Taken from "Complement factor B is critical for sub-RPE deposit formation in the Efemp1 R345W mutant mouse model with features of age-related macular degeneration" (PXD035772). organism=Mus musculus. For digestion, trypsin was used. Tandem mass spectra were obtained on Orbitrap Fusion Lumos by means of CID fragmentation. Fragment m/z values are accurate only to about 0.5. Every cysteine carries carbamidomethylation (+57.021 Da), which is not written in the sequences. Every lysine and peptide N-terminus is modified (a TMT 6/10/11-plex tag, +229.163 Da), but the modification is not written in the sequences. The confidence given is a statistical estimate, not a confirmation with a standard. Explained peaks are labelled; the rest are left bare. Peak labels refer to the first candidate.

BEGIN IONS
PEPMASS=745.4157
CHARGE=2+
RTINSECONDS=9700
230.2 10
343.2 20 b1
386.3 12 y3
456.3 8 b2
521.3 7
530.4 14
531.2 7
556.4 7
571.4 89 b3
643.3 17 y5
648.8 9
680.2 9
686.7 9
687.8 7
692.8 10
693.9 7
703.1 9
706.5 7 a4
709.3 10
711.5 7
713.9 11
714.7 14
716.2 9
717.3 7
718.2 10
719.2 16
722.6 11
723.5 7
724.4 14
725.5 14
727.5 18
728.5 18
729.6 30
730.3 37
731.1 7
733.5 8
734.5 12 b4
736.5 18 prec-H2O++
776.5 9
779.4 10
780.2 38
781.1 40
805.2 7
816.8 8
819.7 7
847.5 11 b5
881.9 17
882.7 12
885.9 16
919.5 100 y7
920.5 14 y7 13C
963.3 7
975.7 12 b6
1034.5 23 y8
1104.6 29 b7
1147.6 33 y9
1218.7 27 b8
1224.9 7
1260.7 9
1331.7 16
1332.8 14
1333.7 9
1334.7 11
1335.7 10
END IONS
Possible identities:
* LLDYLQENPR - 99%
Mods: only the fixed ones; Formula: C64[13C]4H109N16[15N]O20; Theoretical neutral mass: 1488.8139 Da; Precursor mass error: +2.0 ppm; Backbone bonds with an ion: 8 of 9; Protein: B-cell lymphoma/leukemia 10 (Bcl10, Q9Z0H7); Precursor neutral mass: 1488.817 Da